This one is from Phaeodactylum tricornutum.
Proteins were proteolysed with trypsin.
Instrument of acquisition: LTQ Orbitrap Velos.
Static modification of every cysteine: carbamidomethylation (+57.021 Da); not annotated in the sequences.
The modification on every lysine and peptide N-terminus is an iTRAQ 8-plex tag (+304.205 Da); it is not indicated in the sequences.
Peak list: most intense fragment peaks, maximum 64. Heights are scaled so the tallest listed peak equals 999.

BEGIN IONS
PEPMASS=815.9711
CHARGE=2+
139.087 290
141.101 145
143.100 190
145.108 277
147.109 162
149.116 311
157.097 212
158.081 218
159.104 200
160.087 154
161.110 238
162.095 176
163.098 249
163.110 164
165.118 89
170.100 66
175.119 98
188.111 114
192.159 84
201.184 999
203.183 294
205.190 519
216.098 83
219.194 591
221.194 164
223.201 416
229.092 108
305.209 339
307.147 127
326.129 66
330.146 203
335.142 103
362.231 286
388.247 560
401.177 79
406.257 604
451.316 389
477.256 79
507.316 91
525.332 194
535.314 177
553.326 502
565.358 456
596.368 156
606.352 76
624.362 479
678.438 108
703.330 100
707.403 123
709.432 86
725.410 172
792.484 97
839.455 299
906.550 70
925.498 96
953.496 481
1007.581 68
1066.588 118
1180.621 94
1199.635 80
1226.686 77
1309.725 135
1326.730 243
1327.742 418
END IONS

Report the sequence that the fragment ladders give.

Precursor m/z 815.9711 at 2+ works out to 1629.928 Da neutral mass.

The y series goes from the C-terminus, and its starting value is water plus a proton (19.018):
y1 451.316: +432.298 = K(+304.21)
y2 565.358: +114.042 = N
y3 678.438: +113.080 = L/I
y4 792.484: +114.046 = N
y6 1007.581: +215.097 = maybe N + T, or Q + S; order not shown
Mass difference, last y ion to MH+: 623.35 = maybe R + Y, after taking off the terminal +304.21; order not shown

From a start of one proton (1.007), the b ions read from the N-terminal end:
b1 406.257: +405.250 = T with the terminal +304.21
b2 553.326: +147.069 = F
b3 624.362: +71.036 = A
b4 725.410: +101.048 = T
b5 839.455: +114.045 = N
b6 953.496: +114.041 = N
b7 1066.588: +113.092 = L/I
b8 1180.621: +114.033 = N
Remainder from the last b ion to MH+ minus water: 432.30 = K(+304.21)

Calculated mass 1629.930 Da; matched peptide TFATNNINK. Caveat: nothing in these steps tells L from I.

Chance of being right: 99%
Peaks accounted for:
m/z 451.316: y1
m/z 565.358: y2
m/z 678.438: y3
m/z 792.484: y4
m/z 1007.581: y6
m/z 406.257: b1
m/z 553.326: b2
m/z 624.362: b3
m/z 725.410: b4
m/z 839.455: b5
m/z 953.496: b6
m/z 1066.588: b7
m/z 1180.621: b8
m/z 535.314: b2-H2O
m/z 606.352: b3-H2O
m/z 707.403: b4-H2O
m/z 525.332: a2
m/z 596.368: a3
m/z 925.498: a6
m/z 401.177: ATNN internal
m/z 305.209: whole tag